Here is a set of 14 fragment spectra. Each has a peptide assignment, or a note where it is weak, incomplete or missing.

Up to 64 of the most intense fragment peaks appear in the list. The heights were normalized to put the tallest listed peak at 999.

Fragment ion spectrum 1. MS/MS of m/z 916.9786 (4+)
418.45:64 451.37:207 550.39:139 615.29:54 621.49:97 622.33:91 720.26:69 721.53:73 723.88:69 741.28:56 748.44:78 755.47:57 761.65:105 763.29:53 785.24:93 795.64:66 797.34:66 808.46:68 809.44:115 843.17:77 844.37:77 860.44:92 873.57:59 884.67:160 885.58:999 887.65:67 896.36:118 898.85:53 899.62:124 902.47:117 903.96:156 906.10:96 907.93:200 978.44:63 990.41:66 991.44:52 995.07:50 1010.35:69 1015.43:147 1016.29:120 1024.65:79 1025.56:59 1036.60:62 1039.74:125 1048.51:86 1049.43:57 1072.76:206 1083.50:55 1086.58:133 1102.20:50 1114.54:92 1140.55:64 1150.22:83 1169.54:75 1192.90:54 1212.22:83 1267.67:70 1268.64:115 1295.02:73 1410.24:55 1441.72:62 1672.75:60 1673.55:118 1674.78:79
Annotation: no assignments
Sequence: unknown

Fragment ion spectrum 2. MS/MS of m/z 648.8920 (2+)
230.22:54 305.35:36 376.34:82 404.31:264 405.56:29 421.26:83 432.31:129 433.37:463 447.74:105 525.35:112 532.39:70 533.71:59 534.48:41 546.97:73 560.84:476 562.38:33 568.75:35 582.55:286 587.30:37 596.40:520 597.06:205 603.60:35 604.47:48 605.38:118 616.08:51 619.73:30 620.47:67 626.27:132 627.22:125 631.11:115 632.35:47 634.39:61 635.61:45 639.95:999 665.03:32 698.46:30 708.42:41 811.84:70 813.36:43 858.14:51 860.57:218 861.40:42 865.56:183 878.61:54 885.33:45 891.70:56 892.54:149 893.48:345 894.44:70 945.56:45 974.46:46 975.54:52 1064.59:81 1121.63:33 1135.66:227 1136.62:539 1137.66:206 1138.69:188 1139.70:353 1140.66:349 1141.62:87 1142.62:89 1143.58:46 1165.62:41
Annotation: no assignments
Sequence: no peptide assigned

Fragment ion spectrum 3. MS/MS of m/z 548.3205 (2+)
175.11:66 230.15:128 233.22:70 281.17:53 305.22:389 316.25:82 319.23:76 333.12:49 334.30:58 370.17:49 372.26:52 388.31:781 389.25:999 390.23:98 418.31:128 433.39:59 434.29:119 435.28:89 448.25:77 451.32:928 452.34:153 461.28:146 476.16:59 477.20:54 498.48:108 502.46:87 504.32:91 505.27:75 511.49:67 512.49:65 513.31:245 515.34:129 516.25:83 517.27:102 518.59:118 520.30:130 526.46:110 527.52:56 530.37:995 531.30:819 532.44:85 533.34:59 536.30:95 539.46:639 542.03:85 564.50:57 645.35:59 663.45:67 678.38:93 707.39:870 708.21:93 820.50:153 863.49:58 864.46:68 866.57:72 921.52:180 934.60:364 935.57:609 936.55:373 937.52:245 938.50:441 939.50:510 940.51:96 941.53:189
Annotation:
- 175.11: y_1 +R
- 389.25: y_3 +LT
- 504.32: y_4 +D
- 678.38: y_6 +SS
- 418.31: b_1 +(+304.21)-L
- 707.39: b_4 +SSD
- 820.50: b_5 +L
- 921.52: b_6 +T
- 372.26: y_3-NH3
- 564.50: a_3
- 539.46: precursor-H2O++
- 708.21: b_4 M+1
Sequence: (+304.21)-LSSDLTR
Reliability: 75%

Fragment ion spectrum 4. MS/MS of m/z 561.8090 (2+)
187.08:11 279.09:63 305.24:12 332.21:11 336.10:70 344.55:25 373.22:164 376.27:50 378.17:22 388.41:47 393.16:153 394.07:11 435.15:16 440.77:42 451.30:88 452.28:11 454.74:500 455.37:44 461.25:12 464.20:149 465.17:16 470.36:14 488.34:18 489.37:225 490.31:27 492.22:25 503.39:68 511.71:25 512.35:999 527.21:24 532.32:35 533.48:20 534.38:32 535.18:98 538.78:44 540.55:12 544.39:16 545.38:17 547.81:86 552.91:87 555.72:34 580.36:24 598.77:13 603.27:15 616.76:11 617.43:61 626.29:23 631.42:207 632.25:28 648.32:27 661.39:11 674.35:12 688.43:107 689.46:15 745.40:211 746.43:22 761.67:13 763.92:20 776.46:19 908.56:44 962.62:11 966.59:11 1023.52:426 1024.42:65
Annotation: no assignments
Sequence: unidentified

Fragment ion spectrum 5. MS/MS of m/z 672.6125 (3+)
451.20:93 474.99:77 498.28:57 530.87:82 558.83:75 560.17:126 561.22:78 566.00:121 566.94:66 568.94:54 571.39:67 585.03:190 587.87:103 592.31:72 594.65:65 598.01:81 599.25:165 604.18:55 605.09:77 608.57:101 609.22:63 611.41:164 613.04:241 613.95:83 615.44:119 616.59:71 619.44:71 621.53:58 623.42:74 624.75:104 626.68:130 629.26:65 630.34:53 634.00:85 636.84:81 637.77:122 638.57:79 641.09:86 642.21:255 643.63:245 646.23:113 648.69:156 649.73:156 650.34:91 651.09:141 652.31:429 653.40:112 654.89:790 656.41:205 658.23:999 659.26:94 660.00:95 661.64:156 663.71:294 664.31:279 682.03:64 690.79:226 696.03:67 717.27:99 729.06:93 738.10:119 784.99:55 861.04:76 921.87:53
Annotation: no assignments
Sequence: no peptide assigned

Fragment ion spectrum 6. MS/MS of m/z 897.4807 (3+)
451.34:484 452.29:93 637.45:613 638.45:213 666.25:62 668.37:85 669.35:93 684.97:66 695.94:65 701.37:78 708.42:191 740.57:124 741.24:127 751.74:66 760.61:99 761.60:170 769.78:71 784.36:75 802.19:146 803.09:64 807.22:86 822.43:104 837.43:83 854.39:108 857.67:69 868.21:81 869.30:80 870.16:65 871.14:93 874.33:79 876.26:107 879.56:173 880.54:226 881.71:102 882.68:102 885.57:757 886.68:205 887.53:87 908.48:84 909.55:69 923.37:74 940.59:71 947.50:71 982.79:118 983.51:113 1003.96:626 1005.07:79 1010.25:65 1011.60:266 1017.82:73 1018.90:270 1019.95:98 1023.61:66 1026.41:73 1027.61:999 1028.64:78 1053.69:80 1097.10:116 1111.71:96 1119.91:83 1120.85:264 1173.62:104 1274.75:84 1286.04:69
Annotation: no assignments
Sequence: unknown

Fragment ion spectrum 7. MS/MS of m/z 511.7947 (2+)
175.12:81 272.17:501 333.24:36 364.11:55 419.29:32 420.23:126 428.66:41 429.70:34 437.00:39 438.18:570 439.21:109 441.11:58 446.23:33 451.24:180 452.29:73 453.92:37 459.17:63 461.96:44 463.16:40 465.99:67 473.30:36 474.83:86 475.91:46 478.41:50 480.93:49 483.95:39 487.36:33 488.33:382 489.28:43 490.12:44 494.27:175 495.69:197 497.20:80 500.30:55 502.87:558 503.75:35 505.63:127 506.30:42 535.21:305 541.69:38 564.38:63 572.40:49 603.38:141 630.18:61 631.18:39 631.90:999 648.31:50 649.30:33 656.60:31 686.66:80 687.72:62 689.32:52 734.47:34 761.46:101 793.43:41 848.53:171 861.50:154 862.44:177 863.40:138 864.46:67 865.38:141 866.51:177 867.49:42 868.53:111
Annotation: no assignments
Sequence: unassigned

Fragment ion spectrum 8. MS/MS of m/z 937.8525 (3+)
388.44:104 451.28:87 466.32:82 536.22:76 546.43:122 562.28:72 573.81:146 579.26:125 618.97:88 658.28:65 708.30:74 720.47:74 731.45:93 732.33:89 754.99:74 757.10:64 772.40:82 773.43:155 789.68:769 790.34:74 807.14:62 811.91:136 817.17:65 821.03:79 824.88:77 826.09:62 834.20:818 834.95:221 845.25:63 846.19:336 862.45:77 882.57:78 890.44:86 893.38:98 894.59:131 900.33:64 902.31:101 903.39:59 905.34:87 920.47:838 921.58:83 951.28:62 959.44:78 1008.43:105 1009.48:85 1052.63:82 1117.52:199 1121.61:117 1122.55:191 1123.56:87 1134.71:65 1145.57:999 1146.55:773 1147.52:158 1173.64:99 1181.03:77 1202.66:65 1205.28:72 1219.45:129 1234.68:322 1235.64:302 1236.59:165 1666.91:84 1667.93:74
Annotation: no assignments
Sequence: unidentified

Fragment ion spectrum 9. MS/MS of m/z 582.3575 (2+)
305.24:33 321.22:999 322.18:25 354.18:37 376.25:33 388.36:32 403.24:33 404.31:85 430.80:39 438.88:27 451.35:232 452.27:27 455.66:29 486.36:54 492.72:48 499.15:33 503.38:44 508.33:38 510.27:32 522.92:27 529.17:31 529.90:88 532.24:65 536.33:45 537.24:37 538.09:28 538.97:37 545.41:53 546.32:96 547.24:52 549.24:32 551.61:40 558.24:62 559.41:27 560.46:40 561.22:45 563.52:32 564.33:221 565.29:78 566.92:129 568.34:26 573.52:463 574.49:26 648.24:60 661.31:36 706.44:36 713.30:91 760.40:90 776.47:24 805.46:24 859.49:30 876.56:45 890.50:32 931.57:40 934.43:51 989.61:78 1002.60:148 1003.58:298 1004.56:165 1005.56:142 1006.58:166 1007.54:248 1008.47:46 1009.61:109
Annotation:
- 388.36: y_3 +NVR
- 661.31: y_6 +SSV
- 760.40: y_7 +V
- 404.31: b_1 +(+304.21)-V
- 503.38: b_2 +V
- 776.47: b_5 +SSV
- 890.50: b_6 +N
- 989.61: b_7 +V
- 376.25: a_1
- 573.52: precursor-H2O++
Sequence: (+304.21)-VVSSVNVR
Reliability: 80%

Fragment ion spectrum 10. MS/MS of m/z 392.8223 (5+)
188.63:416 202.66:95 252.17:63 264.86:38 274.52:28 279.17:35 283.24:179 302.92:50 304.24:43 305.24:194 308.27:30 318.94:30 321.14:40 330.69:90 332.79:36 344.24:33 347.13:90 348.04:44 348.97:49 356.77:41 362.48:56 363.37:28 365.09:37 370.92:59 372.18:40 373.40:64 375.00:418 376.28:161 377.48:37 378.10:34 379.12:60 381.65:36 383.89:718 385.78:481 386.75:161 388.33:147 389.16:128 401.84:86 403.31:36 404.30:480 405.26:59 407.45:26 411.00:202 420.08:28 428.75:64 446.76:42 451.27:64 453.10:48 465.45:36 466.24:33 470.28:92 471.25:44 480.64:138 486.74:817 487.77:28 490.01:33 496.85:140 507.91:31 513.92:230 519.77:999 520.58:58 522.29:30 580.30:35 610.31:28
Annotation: no assignments
Sequence: no confident match

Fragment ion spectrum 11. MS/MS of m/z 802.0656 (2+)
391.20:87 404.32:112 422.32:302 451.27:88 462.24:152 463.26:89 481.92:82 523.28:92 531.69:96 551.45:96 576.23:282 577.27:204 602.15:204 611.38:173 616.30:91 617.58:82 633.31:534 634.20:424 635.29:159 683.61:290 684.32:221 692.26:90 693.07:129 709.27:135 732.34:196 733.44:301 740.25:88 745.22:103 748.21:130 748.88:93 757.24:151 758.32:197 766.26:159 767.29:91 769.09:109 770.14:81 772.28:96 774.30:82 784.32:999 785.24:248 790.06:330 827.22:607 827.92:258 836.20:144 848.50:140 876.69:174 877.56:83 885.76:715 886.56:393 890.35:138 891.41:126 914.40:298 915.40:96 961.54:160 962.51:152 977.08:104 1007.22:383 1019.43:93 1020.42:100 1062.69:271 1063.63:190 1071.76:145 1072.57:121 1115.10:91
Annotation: no assignments
Sequence: unassigned

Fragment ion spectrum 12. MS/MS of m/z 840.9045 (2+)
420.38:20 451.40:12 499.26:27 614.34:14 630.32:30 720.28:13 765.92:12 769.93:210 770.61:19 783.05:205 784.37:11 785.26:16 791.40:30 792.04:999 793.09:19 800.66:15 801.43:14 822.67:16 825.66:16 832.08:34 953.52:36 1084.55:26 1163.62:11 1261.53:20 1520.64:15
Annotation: no assignments
Sequence: no peptide assigned

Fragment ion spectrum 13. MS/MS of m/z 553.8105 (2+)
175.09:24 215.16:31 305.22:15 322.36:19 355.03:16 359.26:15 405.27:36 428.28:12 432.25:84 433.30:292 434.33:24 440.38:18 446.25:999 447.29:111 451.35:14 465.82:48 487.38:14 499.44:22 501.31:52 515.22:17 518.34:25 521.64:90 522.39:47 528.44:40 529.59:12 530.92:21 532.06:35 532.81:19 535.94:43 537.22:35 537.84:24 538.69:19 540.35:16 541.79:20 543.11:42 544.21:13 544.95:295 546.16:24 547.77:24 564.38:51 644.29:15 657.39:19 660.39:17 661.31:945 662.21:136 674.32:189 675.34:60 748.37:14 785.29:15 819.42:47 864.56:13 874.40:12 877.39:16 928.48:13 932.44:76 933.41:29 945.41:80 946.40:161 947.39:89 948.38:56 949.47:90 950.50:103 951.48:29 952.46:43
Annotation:
- 175.09: y_1 +R
- 446.25: y_4 +SSP
- 674.32: y_6 +EV
- 433.30: b_1 +(+304.21)-Q
- 661.31: b_3 +EV
- 932.44: b_6 +SSP
- 405.27: a_1
- 544.95: precursor-H2O++
- 434.33: b_1 M+1
- 447.29: y_4 M+1
- 662.21: b_3 M+1
- 675.34: y_6 M+1
- 933.41: b_6 M+1
Sequence: (+304.21)-QEVSSPR
Reliability: 40%
Other contenders: (+304.21)-QELGEAR (25%)

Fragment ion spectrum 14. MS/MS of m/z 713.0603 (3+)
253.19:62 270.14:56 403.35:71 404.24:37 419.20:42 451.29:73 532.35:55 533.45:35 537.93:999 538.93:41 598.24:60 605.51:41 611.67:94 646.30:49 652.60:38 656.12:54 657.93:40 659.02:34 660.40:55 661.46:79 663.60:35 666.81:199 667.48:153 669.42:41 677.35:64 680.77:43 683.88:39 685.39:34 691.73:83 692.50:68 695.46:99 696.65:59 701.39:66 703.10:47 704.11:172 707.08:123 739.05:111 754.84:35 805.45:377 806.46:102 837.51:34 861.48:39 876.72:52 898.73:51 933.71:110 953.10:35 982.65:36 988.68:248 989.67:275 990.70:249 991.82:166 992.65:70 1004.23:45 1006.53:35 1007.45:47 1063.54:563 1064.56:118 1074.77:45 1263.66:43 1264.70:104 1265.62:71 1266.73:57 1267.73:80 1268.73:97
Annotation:
- 805.45: y_7
- 1074.77: y_9 +LR
- 537.93: y_9++
- 695.46: y_12++ +LSD
- 739.05: y_13++ +S
- 419.20: b_1 +(+304.21)-N
- 532.35: b_2 +I
- 661.46: b_3 +E
- 861.48: b_5 +SL
- 1063.54: b_7 +SD
- 666.81: b_9++ +LR
- 876.72: b_13++
- 933.71: b_14++ +N
- 806.46: y_7 M+1
- 1064.56: b_7 M+1
Sequence: (+304.21)-NIESLSDLRPPPQNPR
Reliability: 95%
Share of listed intensity explained: 45%

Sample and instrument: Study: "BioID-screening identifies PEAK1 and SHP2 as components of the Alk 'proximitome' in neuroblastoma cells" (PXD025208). Origin (species): Homo sapiens. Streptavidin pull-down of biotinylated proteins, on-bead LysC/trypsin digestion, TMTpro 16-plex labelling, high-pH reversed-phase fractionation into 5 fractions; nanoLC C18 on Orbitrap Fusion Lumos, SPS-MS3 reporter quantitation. Conditions of this sample: strain: neuroblastoma cell line expressing inducible ALK-BirA*; material: cells; extract: streptavidin pull-down of biotinylated proteins. The enzyme used for digestion was trypsin. The fragmentation method was CID, and the measurements were made on Orbitrap Fusion Lumos. MS2 resolution: low (0.5 m/z tolerance).